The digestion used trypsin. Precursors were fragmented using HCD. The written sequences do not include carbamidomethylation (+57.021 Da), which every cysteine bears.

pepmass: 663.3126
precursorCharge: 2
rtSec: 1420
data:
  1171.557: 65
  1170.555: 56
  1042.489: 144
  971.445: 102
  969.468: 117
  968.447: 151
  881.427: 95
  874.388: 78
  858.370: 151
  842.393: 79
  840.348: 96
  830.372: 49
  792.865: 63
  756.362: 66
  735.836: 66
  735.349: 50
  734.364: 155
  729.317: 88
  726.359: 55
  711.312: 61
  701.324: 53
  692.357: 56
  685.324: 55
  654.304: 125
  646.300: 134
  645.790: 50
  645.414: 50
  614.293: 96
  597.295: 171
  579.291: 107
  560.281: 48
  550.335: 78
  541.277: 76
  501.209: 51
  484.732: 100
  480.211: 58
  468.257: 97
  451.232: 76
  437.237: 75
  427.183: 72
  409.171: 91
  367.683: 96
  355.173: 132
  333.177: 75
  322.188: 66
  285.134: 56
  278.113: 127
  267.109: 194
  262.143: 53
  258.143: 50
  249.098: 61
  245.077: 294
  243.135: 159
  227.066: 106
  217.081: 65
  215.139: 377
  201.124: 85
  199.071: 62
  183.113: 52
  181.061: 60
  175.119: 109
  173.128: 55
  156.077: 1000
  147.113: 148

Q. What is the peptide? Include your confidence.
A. EDISFHEIAQH [99%]

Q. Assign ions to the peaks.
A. y1 = 156.077; int(EI-CO) = 215.139; b2 = 245.077; y2-NH3 = 267.109; y5 = 597.295; int(EI) = 243.135; y6 = 734.364; y8 = 968.447; b7 = 858.370; b9 = 1042.489; y3 = 355.173; precursor-H2O++ = 654.304; y5-H2O = 579.291; b2-H2O = 227.066; b8 = 971.445; y8++ = 484.732; y4 = 468.257; b7-H2O = 840.348; y6++ = 367.683; y7 = 881.427; b6 = 729.317; int(IS) = 201.124; y4-NH3 = 451.232; y9++ = 541.277; b4-H2O = 427.183; a2 = 217.081; b10 M+1 = 1171.557; b6-H2O = 711.312; b10 = 1170.555; int(FH) = 285.134; int(IS-CO) = 173.128; a6 = 701.324; int(IS-H2O) = 183.113; int(SFHE) = 501.209; a7 = 830.372

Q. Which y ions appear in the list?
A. y1, y3, y4, y5, y6, y7, y8 and y9.

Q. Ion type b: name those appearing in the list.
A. b2, b6, b7, b8, b9 and b10.

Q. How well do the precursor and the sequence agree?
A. Expected m/z 663.3097; deviation +4.4 ppm.

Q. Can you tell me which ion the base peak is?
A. The peak at m/z 156.077 is y1: the last residue (H), charge 1+.